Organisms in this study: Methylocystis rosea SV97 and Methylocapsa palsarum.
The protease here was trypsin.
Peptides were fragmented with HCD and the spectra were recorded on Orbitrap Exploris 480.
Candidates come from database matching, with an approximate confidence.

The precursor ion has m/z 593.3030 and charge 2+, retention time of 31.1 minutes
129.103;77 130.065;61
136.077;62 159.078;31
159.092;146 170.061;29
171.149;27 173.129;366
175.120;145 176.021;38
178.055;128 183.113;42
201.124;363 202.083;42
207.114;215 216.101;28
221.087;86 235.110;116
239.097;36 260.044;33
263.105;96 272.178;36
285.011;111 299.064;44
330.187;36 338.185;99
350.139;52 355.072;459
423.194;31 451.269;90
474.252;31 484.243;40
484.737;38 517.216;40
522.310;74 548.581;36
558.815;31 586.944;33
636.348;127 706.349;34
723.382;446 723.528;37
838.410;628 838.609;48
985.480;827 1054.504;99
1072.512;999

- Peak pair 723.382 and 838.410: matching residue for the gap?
  The gap comes to 115.028. The residue that fits is aspartate (D), residue mass 115.027.

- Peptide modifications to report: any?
  Modifications to report: none.

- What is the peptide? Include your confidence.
  ISFDSNALYR
Estimated confidence: 99%

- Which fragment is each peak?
  136.08 -> imm(Y), 173.13 -> a2, 175.12 -> y1, 183.11 -> b2-18, 201.12 -> b2, 202.08 -> int(SN), 207.11 -> int(SF-28), 235.11 -> int(SF), 263.11 -> int(FD), 330.19 -> b3-18, 338.19 -> y2, 350.14 -> int(SFD), 451.27 -> y3, 484.24 -> y8-18^2, 522.31 -> y4, 636.35 -> y5, 706.35 -> y6-17, 723.38 -> y6, 838.41 -> y7, 985.48 -> y8, 1054.50 -> y9-18, 1072.51 -> y9

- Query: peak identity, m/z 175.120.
  The m/z 175.120 peak is y1, meaning the last residue (R), charge 1+.

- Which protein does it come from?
  Succinate--CoA ligase [ADP-forming] subunit beta (sucC, A0A1I4A300, Methylocapsa palsarum), residues 226 to 235.

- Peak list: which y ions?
  y1, y2, y3, y4, y5, y6, y7, y8 and y9.

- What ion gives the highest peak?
  m/z 1072.512 represents y9, namely the last 9 residues (SFDSNALYR), charge 1+.